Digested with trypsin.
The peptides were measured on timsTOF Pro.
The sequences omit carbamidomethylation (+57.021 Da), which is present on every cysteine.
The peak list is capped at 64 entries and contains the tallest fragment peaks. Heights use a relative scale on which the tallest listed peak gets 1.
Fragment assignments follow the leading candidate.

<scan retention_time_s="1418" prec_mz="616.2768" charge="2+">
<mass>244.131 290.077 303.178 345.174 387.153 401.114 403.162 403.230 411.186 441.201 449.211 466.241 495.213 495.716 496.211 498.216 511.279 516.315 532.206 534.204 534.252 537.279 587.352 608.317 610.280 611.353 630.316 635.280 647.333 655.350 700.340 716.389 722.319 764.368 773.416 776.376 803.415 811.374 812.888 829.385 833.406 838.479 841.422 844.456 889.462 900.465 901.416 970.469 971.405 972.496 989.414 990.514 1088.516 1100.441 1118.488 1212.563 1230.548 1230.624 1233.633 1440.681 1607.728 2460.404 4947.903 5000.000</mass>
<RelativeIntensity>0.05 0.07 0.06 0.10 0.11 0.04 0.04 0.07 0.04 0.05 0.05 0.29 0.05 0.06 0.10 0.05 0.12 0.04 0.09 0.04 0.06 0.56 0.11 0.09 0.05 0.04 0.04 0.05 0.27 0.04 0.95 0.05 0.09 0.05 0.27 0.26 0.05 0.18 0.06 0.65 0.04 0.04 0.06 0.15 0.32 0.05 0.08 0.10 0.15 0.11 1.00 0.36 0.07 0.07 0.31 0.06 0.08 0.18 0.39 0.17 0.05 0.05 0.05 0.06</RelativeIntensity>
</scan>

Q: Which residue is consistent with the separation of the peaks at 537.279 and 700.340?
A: The gap amounts to 163.061; the matching residue is tyrosine (Y) at residue mass 163.063.

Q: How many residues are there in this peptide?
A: Residue count: 9.

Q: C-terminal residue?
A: R = arginine.

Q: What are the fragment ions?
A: {"y2": 303.18, "y3": 466.24, "y4": 537.28, "y5": 700.34, "y6": 829.39, "y7": 989.41, "y7++": 495.21, "b3": 403.16, "b4": 532.21, "y3-NH3": 449.21, "y6-H2O": 811.37, "y7-H2O": 971.41, "y8-H2O": 1100.44, "y7++ isotope": 495.72}

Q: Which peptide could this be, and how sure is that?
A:
1) LECEYAYQR	99%
Further peaks fit a co-eluting peptide: SHPSPESCENLVHEVK/3 at m/z 616.96, with y5 611.35, b6 635.28, y7 838.48, y12 1440.68